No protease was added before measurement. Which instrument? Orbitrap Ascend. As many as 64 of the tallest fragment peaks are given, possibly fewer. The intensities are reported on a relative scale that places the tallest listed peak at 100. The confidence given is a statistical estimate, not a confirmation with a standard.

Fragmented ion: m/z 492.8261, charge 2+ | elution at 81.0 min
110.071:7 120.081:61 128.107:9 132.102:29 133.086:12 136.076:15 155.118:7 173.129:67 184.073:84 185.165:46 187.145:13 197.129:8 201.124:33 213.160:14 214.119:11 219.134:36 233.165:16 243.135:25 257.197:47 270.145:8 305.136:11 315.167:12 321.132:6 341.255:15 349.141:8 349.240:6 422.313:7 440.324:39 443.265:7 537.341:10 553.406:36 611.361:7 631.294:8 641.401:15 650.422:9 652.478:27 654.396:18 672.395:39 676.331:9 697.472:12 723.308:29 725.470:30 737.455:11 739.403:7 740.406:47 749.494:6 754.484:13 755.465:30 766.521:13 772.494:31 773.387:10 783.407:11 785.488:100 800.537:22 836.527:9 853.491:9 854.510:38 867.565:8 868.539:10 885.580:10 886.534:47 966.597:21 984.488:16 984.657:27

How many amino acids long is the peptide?
The peptide has 9 residues.

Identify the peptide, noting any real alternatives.
VLKVIVNSL, probability 0.99

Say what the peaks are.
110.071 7 ?
120.081 61 ?
128.107 9 ?
132.102 29 y1
133.086 12 ?
136.076 15 ?
155.118 7 ?
173.129 67 ?
184.073 84 ?
185.165 46 a2
187.145 13 ?
197.129 8 ?
201.124 33 y2-H2O
213.160 14 b2
214.119 11 ?
219.134 36 y2
233.165 16 ?
243.135 25 ?
257.197 47 ?
270.145 8 ?
305.136 11 ?
315.167 12 y3-H2O
321.132 6 ?
341.255 15 b3
349.141 8 ?
349.240 6 ?
422.313 7 b4-H2O
440.324 39 b4
443.265 7 ?
537.341 10 ?
553.406 36 b5
611.361 7 ?
631.294 8 ?
641.401 15 ?
650.422 9 ?
652.478 27 b6
654.396 18 ?
672.395 39 ?
676.331 9 ?
697.472 12 ?
723.308 29 ?
725.470 30 ?
737.455 11 ?
739.403 7 ?
740.406 47 ?
749.494 6 b7-NH3
754.484 13 y7-H2O
755.465 30 y7-NH3
766.521 13 b7
772.494 31 y7
773.387 10 ?
783.407 11 ?
785.488 100 ?
800.537 22 ?
836.527 9 b8-NH3
853.491 9 ?
854.510 38 ?
867.565 8 y8-H2O
868.539 10 ?
885.580 10 y8
886.534 47 ?
966.597 21 ?
984.488 16 ?
984.657 27 ?

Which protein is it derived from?
Acid ceramidase (ASAH1, Q13510), residues 72 to 80.

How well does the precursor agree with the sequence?
We calculate m/z 492.8262, so the error is -0.3 ppm.

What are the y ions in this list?
y1, y2, y7 and y8.